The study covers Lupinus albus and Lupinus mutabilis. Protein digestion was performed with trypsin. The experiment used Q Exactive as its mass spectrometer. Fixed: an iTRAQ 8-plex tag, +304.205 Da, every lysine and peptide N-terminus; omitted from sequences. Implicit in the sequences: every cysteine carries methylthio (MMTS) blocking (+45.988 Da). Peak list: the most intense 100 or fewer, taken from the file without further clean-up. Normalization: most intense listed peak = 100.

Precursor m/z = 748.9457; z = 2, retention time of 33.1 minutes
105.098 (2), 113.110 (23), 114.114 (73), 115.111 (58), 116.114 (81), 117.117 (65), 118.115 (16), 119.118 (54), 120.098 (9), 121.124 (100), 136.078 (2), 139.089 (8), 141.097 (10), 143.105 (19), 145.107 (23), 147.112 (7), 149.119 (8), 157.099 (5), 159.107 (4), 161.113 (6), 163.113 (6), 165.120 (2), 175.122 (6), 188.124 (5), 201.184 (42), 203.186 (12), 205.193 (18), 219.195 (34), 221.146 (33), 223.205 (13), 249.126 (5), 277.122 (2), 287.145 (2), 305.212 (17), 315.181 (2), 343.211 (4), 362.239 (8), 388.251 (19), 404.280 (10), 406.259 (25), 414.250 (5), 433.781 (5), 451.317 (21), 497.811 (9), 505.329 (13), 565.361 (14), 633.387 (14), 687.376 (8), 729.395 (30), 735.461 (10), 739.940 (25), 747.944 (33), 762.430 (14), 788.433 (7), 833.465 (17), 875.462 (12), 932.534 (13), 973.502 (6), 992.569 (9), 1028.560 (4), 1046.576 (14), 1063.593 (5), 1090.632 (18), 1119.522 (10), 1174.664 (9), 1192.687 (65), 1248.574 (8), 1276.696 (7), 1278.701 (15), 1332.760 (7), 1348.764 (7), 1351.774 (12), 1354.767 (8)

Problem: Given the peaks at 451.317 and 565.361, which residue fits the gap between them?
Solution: Observed 114.044, residue mass 114.043, matched to asparagine (N).

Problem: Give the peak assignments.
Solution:
mz,ion
451.317,y1 +K
565.361,y2 +N
735.461,y4 +AV
992.569,y6 +QE
406.259,b1 +T
505.329,b2 +V
633.387,b3 +Q
762.430,b4 +E
833.465,b5 +A
932.534,b6 +V
1046.576,b7 +N
1028.560,b7-H2O
739.940,precursor-H2O²⁺
305.212,whole tag
113.110,tag reporter
114.114,tag reporter
115.111,tag reporter
116.114,tag reporter
117.117,tag reporter
118.115,tag reporter
119.118,tag reporter

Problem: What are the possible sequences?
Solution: {"TVQEAVNK": "very high, 99%"}